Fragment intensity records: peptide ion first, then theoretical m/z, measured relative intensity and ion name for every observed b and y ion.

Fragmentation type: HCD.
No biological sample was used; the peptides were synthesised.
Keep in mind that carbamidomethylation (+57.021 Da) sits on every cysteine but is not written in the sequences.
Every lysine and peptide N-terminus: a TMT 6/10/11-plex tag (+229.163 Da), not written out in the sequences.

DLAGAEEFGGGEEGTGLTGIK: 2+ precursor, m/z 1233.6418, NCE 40
345.197 <100.0> = b1 | 376.276 <62.0> = y1 | 458.281 <44.0> = b2 | 489.360 <12.0> = y2 | 529.318 <39.0> = b3 | 546.381 <32.0> = y3 |
586.340 <41.0> = b4 | 647.429 <25.0> = y4 | 657.377 <30.0> = b5 | 760.513 <5.0> = y5 | 776.414 <5.0> = y14^2+ | 786.419 <32.0> = b6 |
817.534 <13.0> = y6 | 915.462 <30.0> = b7 | 918.582 <3.0> = y7 | 975.604 <11.0> = y8 | 1062.531 <9.0> = b8 | 1104.646 <3.0> = y9 |
1119.552 <6.0> = b9 | 1176.573 <5.0> = b10 | 1233.595 <4.0> = b11 | 1290.710 <2.0> = y11 | 1347.732 <2.0> = y12 | 1362.637 <4.0> = b12 |
1404.753 <3.0> = y13 | 1491.680 <2.0> = b13 | 1548.702 <1.0> = b14 | 1551.822 <2.0> = y14

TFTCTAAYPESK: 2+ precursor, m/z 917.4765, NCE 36
331.218 <24.0> = b1 | 376.276 <20.0> = y1 | 463.308 <31.0> = y2 | 478.286 <17.0> = b2 | 579.334 <15.0> = b3 | 592.350 <2.0> = y3 |
689.403 <100.0> = y4 | 739.365 <13.0> = b4 | 840.412 <20.0> = b5 | 852.466 <29.0> = y5 | 911.449 <35.0> = b6 | 923.504 <17.0> = y6 |
982.487 <52.0> = b7 | 994.541 <11.0> = y7 | 1095.588 <10.0> = y8 | 1145.550 <38.0> = b8 | 1255.619 <3.0> = y9 | 1356.667 <4.0> = y10 |
1371.645 <6.0> = b10

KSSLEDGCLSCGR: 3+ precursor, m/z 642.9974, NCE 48
175.119 <100.0> = y1 | 232.140 <26.0> = y2 | 294.218 <24.0> = b1^2+ | 337.734 <20.0> = b2^2+ | 381.250 <37.0> = b3^2+ | 392.171 <19.0> = y3 |
437.792 <20.0> = b4^2+ | 479.203 <29.0> = y4 | 502.313 <34.0> = b5^2+ | 559.827 <86.0> = b6^2+ | 587.428 <15.0> = b1 | 588.337 <34.0> = b7^2+ |
592.287 <17.0> = y5 | 668.353 <9.0> = b8^2+ | 674.460 <8.0> = b2 | 752.318 <6.0> = y6 | 809.339 <96.0> = y7 | 924.366 <10.0> = y8 |
1053.409 <9.0> = y9 | 1340.557 <6.0> = y12

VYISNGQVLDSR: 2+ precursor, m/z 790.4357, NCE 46
175.119 <30.0> = y1 | 262.151 <100.0> = y2 | 329.239 <47.0> = b1 | 377.178 <3.0> = y3 | 490.262 <2.0> = y4 | 492.302 <42.0> = b2 |
589.330 <2.0> = y5 | 605.386 <15.0> = b3 | 692.418 <8.0> = b4 | 717.389 <1.0> = y6 | 774.410 <2.0> = y7 | 806.461 <5.0> = b5 |
863.482 <6.0> = b6 | 888.453 <1.0> = y8 | 975.485 <3.0> = y9 | 991.541 <3.0> = b7 | 1088.569 <1.0> = y10 | 1251.633 <1.0> = y11

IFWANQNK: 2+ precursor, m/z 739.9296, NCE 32
343.254 <93.0> = b1 | 376.276 <25.0> = y1 | 490.323 <100.0> = b2 | 618.377 <21.0> = y3 | 676.402 <39.0> = b3 | 732.420 <46.0> = y4 |
747.439 <31.0> = b4 | 803.457 <63.0> = y5 | 861.482 <17.0> = b5 | 989.541 <66.0> = b6 | 1103.583 <10.0> = b7 | 1136.605 <80.0> = y7